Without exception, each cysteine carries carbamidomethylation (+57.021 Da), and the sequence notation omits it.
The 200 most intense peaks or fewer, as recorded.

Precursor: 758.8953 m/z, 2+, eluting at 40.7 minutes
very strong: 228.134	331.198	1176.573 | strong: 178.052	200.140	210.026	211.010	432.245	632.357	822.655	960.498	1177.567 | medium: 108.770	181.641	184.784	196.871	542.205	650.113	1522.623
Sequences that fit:
- INLSENDVTVTPSK, probability 90%
Share of listed intensity explained: 60%; Backbone bonds with an ion: 6 of 13; Neutral mass: 1515.776 Da
Fragment annotation: a2 at 200.140 | b2 at 228.134 | y3 at 331.198 | y4 at 432.245 | y6 at 632.357 | y9 at 960.498 | y11 at 1176.573 | y11 13C at 1177.567

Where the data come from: Proteins were digested with trypsin. The spectra come from Q Exactive, and fragmentation was by HCD.